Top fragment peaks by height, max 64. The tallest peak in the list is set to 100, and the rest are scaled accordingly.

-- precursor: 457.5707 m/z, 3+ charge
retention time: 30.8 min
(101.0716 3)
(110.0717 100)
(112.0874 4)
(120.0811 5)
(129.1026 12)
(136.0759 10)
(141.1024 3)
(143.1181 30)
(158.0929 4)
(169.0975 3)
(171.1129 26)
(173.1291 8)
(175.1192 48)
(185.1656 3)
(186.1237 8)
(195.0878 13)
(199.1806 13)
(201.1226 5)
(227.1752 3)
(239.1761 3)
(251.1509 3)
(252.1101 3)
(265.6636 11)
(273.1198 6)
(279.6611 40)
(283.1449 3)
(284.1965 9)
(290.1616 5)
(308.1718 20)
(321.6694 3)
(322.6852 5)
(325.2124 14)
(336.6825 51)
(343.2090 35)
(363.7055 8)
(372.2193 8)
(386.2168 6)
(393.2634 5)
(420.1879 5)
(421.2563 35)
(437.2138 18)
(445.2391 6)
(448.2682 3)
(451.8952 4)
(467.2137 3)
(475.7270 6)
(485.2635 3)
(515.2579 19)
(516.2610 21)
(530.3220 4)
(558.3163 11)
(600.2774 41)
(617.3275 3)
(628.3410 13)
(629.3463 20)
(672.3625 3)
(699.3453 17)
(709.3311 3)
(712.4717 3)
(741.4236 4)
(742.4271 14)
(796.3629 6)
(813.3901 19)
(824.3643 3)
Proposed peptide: HGILHNVYFDR, very strong, 99%
Mods: none; Formula: C63H91N19O16; Calculated monoisotopic mass: 1369.6891 Da; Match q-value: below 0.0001; Neutral mass: 1369.690 Da
Fragment matches:
(101.0716 3) none
(110.0717 100) immonium H
(112.0874 4) immonium R-NH3
(120.0811 5) immonium F
(129.1026 12) none
(136.0759 10) immonium Y
(141.1024 3) none
(143.1181 30) none
(158.0929 4) y1-NH3
(169.0975 3) none
(171.1129 26) none
(173.1291 8) none
(175.1192 48) y1
(185.1656 3) none
(186.1237 8) none
(195.0878 13) b2
(199.1806 13) internal IL-CO
(201.1226 5) none
(227.1752 3) internal IL
(239.1761 3) none
(251.1509 3) internal LH
(252.1101 3) internal HN
(265.6636 11) none
(273.1198 6) y2-NH3
(279.6611 40) b5++
(283.1449 3) none
(284.1965 9) none
(290.1616 5) b3-H2O
(308.1718 20) b3
(321.6694 3) none
(322.6852 5) none
(325.2124 14) none
(336.6825 51) b6++
(343.2090 35) none
(363.7055 8) none
(372.2193 8) none
(386.2168 6) b7++
(393.2634 5) a4
(420.1879 5) y3-NH3
(421.2563 35) b4
(437.2138 18) y3
(445.2391 6) none
(448.2682 3) none
(451.8952 4) precursor-NH3+++
(467.2137 3) y7-NH3++
(475.7270 6) y7++
(485.2635 3) none
(515.2579 19) none
(516.2610 21) none
(530.3220 4) a5
(558.3163 11) b5
(600.2774 41) y4
(617.3275 3) y10++
(628.3410 13) none
(629.3463 20) none
(672.3625 3) b6
(699.3453 17) y5
(709.3311 3) none
(712.4717 3) none
(741.4236 4) none
(742.4271 14) none
(796.3629 6) y6-NH3
(813.3901 19) y6
(824.3643 3) none
Further peaks fit a co-eluting peptide: AVIIGDPAR (2+), giving b2 171.1129, b3 284.1965, y3 343.2090, y5 515.2579, y6 628.3410, y7 741.4236

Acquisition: Material from Frankia alni ACN14a was analysed. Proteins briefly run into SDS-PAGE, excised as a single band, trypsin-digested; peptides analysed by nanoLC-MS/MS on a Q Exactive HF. Sample details: strain: ACN14a. Cleaved with trypsin.